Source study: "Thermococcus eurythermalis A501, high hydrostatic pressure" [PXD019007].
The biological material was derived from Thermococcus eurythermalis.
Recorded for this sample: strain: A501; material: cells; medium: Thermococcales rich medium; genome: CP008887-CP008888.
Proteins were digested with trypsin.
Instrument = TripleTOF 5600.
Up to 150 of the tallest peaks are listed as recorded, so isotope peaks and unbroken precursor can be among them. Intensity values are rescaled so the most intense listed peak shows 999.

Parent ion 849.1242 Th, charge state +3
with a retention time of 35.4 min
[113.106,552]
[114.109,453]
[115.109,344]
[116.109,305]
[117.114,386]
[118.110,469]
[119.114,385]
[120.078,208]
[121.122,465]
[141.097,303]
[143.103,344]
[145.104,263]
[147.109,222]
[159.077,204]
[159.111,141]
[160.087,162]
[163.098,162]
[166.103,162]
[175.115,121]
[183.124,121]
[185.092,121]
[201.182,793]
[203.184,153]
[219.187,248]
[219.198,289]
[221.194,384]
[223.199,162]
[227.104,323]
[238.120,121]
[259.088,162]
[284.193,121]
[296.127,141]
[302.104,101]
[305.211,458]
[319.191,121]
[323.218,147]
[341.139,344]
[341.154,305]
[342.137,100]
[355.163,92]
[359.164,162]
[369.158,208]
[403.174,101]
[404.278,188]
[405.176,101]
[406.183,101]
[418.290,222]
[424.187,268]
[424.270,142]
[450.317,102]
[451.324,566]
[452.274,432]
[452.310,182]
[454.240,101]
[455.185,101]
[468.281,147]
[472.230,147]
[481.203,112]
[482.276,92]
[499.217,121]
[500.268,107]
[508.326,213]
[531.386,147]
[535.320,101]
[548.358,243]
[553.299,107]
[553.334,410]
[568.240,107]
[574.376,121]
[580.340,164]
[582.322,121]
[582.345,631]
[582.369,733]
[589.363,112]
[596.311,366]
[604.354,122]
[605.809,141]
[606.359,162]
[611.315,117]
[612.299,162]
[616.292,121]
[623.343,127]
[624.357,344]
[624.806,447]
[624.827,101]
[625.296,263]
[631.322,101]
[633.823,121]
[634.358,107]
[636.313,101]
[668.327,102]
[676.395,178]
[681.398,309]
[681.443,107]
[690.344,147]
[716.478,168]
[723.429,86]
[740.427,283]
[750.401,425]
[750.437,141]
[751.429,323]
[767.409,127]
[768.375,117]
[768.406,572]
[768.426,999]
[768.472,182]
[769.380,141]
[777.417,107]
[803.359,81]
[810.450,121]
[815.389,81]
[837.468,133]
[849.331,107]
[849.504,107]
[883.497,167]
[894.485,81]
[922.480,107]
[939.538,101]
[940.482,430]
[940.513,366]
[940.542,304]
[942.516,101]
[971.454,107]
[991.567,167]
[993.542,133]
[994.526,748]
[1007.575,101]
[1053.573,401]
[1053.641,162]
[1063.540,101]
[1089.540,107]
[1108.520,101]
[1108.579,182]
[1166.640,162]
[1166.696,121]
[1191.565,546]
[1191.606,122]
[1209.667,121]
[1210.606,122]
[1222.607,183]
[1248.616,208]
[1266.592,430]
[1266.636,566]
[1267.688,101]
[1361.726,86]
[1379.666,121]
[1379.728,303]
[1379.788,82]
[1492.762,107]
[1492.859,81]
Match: (itraq8)-FTAGSPENTGLLIGDSVMK(itraq8)
Confidence: 99%
Alternative assignments: none
Calculated monoisotopic mass: 2544.3719 Da
Matched intensity: 35%
Cleavages seen: 15 of 18
Source protein: L-aspartate oxidase (TEU_00795, A0A097QR92)
Residues: 179-197
Precursor neutral mass: 2544.351 Da
Stretches of unproven order: P6-E7, T9-G10
Peak labels: 451.324 = y1 | 582.369 = y2 | 681.443 = y3 | 768.472 = y4 | 883.497 = y5 | 940.513 = y6 | 1166.696 = y8 | 452.274 = b1 | 553.334 = b2 | 624.357 = b3 | 681.398 = b4 | 768.426 = b5 | 994.526 = b7 | 1108.579 = b8 | 1266.636 = b10 | 1379.728 = b11 | 750.437 = y4-H2O | 751.429 = y4-NH3 | 535.320 = b2-H2O | 606.359 = b3-H2O | 750.401 = b5-H2O | 1191.606 = b9-H2O | 1248.616 = b10-H2O | 1361.726 = b11-H2O | 499.217 = int PENTG | 113.106 = tag reporter | 114.109 = tag reporter | 115.109 = tag reporter | 116.109 = tag reporter | 117.114 = tag reporter | 118.110 = tag reporter | 119.114 = tag reporter | 121.122 = tag reporter